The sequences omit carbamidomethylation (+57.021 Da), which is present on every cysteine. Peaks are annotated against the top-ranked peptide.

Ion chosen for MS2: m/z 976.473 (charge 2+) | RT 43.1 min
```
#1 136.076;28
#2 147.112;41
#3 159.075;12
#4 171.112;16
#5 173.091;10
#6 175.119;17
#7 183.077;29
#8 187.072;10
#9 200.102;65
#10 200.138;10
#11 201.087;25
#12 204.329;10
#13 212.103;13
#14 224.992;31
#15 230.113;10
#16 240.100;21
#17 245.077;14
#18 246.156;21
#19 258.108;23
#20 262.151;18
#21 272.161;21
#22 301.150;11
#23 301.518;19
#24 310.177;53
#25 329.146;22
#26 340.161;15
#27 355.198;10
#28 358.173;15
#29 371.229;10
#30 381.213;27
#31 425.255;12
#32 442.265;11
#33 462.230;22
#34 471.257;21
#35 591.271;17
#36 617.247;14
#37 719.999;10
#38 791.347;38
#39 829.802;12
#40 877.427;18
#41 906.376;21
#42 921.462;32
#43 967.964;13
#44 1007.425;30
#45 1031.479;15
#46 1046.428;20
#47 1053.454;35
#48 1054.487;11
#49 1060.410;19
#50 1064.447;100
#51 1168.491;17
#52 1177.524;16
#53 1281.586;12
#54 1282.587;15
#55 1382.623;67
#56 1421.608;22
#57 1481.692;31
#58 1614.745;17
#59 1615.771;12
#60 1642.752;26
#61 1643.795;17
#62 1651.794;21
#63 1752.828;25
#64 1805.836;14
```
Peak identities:
147.112  y_1
310.177  y_2
381.213  y_3
1031.479  y_10
1168.491  y_11
1281.586  y_12
1382.623  y_13
1481.692  y_14
1651.794  y_16
1752.828  y_17
200.102  b_2
301.150  b_3
358.173  b_4
471.257  b_5
921.462  b_9
1642.752  b_17
1805.836  b_18
183.077  b_2-NH3
340.161  b_4-H2O
967.964  prec-NH3^2
159.075  TG internal
171.112  GL internal
173.091  TA internal
212.103  QT-H2O internal
230.113  QT internal
272.161  TGL internal
371.229  TGLV internal
136.076  imm Y
1282.587  y_12+i
Proposed sequence: AQTGLVTLDSGYGNTAAYK with a sodium ion in place of a proton (+21.982 Da) (unlocalised)
ID confidence: fairly confident, 90%
Source protein: Citrate synthase (OGH68_12335, A0ABY6I8L1) | Taxon: Streptomyces peucetius

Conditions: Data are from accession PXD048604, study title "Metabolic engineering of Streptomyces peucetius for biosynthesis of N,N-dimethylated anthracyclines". In terms of species, the sample is from Streptomyces peucetius subsp. caesius. Digestion was done with trypsin. Mass spectrometer: Q Exactive HF. Fragmentation method: HCD.